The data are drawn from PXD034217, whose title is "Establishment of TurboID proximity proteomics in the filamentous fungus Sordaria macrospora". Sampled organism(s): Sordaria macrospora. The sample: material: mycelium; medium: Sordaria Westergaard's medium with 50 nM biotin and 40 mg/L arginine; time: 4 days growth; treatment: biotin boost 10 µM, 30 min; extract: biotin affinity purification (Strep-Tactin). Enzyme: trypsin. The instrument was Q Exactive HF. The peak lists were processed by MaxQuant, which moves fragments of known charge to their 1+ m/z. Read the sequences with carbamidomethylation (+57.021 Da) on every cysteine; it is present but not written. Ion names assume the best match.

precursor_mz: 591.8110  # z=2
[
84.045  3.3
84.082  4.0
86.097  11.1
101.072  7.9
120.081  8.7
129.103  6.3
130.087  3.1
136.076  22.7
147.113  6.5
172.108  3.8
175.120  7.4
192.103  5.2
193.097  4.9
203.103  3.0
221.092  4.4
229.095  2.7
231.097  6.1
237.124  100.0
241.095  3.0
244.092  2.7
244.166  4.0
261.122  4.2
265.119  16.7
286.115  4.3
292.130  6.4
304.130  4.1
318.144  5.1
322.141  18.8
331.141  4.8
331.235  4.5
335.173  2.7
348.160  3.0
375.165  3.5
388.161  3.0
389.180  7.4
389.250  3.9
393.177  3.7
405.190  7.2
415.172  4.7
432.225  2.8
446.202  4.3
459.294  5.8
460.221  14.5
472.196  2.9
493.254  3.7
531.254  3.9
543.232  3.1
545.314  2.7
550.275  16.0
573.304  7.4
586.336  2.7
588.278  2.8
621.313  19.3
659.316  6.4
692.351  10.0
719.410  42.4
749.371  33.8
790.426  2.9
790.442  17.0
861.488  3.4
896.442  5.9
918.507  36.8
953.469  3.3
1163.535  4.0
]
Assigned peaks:
* 147.113 = y1 +K
* 331.235 = y3 +AI
* 459.294 = y5 +GA
* 719.410 = y7 +PY
* 790.442 = y8 +A
* 861.488 = y9 +A
* 918.507 = y10 +G
* 265.119 = b2 +TY
* 322.141 = b3 +G
* 393.177 = b4 +A
* 129.103 = y1-H2O
* 130.087 = y1-NH3
* 304.130 = b3-H2O
* 375.165 = b4-H2O
* 446.202 = b5-H2O
* 237.124 = a2
* 193.097 = int. YG-CO
* 221.092 = int. YG
* 261.122 = int. PY
* 292.130 = int. YGA
* 318.144 = int. PYG
* 389.180 = int. APYG
* 460.221 = int. PYGAA
* 573.304 = int. PYGAAI
* 84.082 = immonium K-NH3
* 86.097 = immonium L/I
* 136.076 = immonium Y
Suggested sequence: TYGAAPYGAAIK - confident, 99%
Chemical formula: C55H83N13O16 | Error: -0.5 ppm | Explained intensity: 63% | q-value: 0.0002 | Source protein: 26S proteasome regulatory subunit 7 homolog (SMACR_00604, A0A8S8ZNW1) | Species: Sordaria macrospora | Precursor neutral mass: 1181.607 Da